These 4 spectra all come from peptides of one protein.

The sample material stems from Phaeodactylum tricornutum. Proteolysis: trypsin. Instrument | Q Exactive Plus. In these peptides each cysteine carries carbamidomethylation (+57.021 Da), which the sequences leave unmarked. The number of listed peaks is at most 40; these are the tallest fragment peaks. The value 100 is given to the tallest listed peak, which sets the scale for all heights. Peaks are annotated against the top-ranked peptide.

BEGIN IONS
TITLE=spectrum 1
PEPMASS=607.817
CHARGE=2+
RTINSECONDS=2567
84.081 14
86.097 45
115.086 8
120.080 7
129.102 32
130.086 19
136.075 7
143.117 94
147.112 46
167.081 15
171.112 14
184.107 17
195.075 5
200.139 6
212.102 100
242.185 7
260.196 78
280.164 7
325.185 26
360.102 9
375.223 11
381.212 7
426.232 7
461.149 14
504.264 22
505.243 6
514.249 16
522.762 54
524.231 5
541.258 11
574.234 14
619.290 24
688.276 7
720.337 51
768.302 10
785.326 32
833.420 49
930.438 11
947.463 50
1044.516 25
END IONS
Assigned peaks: y1 at 147.11 | y2 at 260.20 | y3 at 375.22 | y4 at 504.26 | y5 at 619.29 | y6 at 720.34 | y7 at 833.42 | y8 at 947.46 | y9 at 1044.52 | y9^2 at 522.76 | b2 at 171.11 | y1-18 at 129.10 | y1-17 at 130.09 | y2-18 at 242.19 | y8-17 at 930.44 | y9-17^2 at 514.25 | a2 at 143.12 | int(PN-28) at 184.11 | int(PN) at 212.10 | int(IPN) at 325.19 | int(DED) at 360.10 | int(PNLT) at 426.23 | int(TDED) at 461.15 | int(PNLTD) at 541.26 | K-17 immonium at 84.08 | L/I immonium at 86.10
Candidate: GIPNLTDEDIK
Posterior probability: 99%
Runners-up: none close

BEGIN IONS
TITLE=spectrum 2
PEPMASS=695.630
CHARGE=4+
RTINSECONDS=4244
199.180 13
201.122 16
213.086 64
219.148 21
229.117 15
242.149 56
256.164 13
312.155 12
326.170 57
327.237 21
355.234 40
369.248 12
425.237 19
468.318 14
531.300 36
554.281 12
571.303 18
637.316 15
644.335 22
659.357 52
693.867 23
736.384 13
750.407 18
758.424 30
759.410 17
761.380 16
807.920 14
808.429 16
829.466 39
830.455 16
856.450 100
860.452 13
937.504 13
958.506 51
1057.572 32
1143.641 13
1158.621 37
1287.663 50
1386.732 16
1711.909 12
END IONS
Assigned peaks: y5 at 531.30 | y6 at 659.36 | y7 at 758.42 | y8 at 829.47 | y9 at 958.51 | y10 at 1057.57 | y11 at 1158.62 | y12 at 1287.66 | y12^2 at 644.34 | y13 at 1386.73 | y13^2 at 693.87 | y14^2 at 750.41 | y15^2 at 807.92 | y16 at 1711.91 | y16^2 at 856.45 | y16^3 at 571.30 | b3 at 242.15 | b4 at 355.23 | b5 at 468.32 | b11-18 at 937.50 | a4 at 327.24 | int(SI) at 201.12 | int(PD) at 213.09 | int(DI) at 229.12 | int(AAI) at 256.16 | int(IPD) at 326.17 | int(AAII) at 369.25 | int(PDIV) at 425.24 | int(PDIVE) at 554.28 | y15^2 iso1 at 808.43
Candidate: VAAIIGQGGTSIPDIVETVEAVQGGNKR
Posterior probability: 99%
Runners-up: none close

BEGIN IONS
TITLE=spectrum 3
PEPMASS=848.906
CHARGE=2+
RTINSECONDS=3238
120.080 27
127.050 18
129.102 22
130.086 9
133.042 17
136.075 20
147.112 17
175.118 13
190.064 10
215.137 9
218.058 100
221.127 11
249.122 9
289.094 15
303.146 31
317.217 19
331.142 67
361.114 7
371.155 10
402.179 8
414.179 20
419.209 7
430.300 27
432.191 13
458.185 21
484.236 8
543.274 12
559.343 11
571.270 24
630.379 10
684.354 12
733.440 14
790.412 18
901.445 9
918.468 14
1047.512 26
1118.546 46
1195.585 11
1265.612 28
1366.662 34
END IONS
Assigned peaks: y1 at 147.11 | y3 at 317.22 | y4 at 430.30 | y5 at 559.34 | y6 at 630.38 | y7 at 790.41 | y8 at 918.47 | y9 at 1047.51 | y10 at 1118.55 | y11 at 1265.61 | y12 at 1366.66 | b2 at 218.06 | b3 at 331.14 | b4 at 432.19 | y1-18 at 129.10 | y1-17 at 130.09 | y8-17 at 901.45 | b4-18 at 414.18 | a1 at 133.04 | a2 at 190.06 | a3 at 303.15 | int(IT) at 215.14 | int(TF-28) at 221.13 | int(TF) at 249.12 | int(QC) at 289.09 | int(CAE) at 361.11 | F immonium at 120.08
Candidate: CGITFAEQCAELGIK
Posterior probability: 99%
Runners-up: none close

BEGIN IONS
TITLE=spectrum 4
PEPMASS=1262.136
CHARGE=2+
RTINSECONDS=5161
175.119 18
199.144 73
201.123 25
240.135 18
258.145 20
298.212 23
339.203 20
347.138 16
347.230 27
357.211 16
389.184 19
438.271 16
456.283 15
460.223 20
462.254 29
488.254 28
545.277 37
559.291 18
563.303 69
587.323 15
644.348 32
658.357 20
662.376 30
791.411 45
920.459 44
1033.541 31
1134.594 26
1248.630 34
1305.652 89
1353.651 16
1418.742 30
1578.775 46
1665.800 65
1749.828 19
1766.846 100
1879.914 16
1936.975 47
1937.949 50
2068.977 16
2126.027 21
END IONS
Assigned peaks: y3 at 347.23 | y4 at 462.25 | y5 at 563.30 | y6 at 662.38 | y7 at 791.41 | y8 at 920.46 | y9 at 1033.54 | y10 at 1134.59 | y11 at 1248.63 | y12 at 1305.65 | y13 at 1418.74 | y14 at 1578.78 | y15 at 1665.80 | y16 at 1766.85 | y17 at 1879.91 | y18 at 1936.98 | b2 at 199.14 | b3 at 298.21 | b5 at 456.28 | b6 at 587.32 | b7 at 644.35 | y16-17 at 1749.83 | b5-18 at 438.27 | int(VT) at 201.12 | int(VTG-18) at 240.14 | int(VTG) at 258.15 | int(TGMG) at 347.14 | int(VVTG) at 357.21 | int(VTGM) at 389.18
Candidate: VVVTGMGITSCLGNTLEEVTDSLK
Posterior probability: 99%
Runners-up: none close

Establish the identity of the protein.
Nodulation protein E (PTTT1_LOCUS35120, A0A8J9SRF5).

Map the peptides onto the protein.
VVVTGMGITSCLGNTLEEVTDSLK (12-35), CGITFAEQCAELGIK (39-53), GIPNLTDEDIK (58-68), VAAIIGQGGTSIPDIVETVEAVQGGNKR (110-137).

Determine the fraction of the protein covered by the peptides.
Sequence coverage is 39% (78 of 202 residues).